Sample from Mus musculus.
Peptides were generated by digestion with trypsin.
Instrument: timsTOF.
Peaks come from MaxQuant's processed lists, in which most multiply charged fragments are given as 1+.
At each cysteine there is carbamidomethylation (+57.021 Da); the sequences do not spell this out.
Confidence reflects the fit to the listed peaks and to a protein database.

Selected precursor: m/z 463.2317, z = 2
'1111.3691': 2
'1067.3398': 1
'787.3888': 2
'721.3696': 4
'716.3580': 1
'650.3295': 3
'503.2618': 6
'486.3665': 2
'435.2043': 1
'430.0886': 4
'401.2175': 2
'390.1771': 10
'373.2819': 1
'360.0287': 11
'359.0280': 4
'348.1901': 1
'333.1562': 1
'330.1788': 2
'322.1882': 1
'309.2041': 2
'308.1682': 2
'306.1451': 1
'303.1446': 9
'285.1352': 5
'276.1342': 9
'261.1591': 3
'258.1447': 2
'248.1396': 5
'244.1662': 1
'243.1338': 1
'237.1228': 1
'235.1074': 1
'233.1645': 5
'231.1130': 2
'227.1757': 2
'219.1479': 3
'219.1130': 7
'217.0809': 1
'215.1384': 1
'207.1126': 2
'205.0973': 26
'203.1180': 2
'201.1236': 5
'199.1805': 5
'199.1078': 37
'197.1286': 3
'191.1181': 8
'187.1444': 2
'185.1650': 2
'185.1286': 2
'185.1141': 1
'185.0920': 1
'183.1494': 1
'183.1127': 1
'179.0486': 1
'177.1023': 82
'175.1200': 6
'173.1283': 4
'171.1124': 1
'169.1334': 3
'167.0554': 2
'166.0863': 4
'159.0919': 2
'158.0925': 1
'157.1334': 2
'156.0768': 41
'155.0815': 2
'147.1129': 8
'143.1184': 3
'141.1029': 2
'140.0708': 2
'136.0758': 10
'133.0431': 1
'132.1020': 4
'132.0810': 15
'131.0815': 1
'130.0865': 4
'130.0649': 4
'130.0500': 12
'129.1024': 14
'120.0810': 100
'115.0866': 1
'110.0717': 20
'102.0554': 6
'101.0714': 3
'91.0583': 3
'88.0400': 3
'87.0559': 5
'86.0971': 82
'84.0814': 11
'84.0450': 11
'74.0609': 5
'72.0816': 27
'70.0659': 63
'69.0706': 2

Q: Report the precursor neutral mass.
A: M = (m/z − 1.00728) × 2 = 924.449 Da.

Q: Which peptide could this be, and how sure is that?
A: GFAFISFH
Chance of being right: 98%

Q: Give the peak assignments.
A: 156.08: y1, 303.14: y2, 390.18: y3, 503.26: y4, 650.33: y5, 721.37: y6, 205.10: b2, 276.13: b3, 285.14: y2-H2O, 177.10: a2, 248.14: a3, 173.13: internal IS-CO, 183.11: internal IS-H2O, 191.12: internal FA-CO, 201.12: internal IS, 207.11: internal SF-CO, 219.11: internal FA, 233.16: internal FI-CO, 235.11: internal SF, 261.16: internal FI, 330.18: internal FIS-H2O, 348.19: internal FIS, 86.10: L/I immonium, 110.07: H immonium, 120.08: F immonium

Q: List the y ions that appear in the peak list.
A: y1, y2, y3, y4, y5 and y6.

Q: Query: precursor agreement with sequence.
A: The calculated value is m/z 463.2320, and the resulting error is -0.6 ppm.

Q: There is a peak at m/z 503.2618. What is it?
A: Identity of m/z 503.2618: y4 - the last 4 residues (ISFH), charge 1+.

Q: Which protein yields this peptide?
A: Eukaryotic translation initiation factor 3 subunit G (Eif3g, Q9Z1D1), residues 281 to 288.